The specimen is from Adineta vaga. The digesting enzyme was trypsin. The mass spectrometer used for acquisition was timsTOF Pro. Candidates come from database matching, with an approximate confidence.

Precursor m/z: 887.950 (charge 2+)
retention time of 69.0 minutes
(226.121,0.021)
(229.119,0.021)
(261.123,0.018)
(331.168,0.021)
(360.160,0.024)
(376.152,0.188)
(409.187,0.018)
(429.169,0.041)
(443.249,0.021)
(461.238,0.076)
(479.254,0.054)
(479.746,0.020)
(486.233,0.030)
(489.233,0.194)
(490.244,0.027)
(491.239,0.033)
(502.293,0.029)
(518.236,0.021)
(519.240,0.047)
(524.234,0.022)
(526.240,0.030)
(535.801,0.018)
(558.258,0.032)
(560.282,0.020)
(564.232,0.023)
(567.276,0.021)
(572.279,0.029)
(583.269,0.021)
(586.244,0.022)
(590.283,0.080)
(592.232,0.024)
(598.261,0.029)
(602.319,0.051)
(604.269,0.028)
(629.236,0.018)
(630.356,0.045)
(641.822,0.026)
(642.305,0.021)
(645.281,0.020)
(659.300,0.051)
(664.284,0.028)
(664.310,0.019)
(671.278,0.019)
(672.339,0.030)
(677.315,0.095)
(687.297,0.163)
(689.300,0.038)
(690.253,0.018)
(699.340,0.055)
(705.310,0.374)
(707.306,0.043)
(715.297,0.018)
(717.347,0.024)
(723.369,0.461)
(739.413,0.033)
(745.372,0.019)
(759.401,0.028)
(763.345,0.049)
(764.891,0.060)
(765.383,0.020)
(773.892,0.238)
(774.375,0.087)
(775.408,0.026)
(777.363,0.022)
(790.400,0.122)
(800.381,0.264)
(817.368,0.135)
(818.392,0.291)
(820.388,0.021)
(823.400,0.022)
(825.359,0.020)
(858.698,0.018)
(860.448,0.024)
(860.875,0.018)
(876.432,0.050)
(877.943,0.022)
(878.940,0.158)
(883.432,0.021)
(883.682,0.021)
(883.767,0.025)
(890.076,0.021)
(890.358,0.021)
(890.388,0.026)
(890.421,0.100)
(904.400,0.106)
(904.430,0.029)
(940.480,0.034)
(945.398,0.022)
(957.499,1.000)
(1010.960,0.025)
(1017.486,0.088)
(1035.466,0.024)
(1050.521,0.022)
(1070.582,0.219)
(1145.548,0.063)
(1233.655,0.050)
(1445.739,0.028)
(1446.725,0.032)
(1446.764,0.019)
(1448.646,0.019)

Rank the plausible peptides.
1) IDTPDYLPTEQDVLR: 99%

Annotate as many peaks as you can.
229.119 is b2 | 376.152 is internal PDY | 479.254 is y8 2+ | 489.233 is internal PDYL | 502.293 is y4 | 524.234 is b5-H2O | 535.801 is y9 2+ | 630.356 is y5 | 677.315 is a6 | 687.297 is b6-H2O | 705.310 is b6 | 723.369 is y12 2+ | 759.401 is y6 | 764.891 is y13-H2O 2+ | 765.383 is y13-NH3 2+ | 773.892 is y13 2+ | 790.400 is a7 | 800.381 is b7-H2O | 818.392 is b7 | 860.448 is y7 | 878.940 is p-H2O 2+ | 940.480 is y8-NH3 | 957.499 is y8 | 1070.582 is y9 | 1145.548 is b10 | 1233.655 is y10 | 1445.739 is y12

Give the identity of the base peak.
What appears at m/z 957.499 is y8, namely the last 8 residues (PTEQDVLR), charge 1+.

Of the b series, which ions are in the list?
b2, b6, b7 and b10.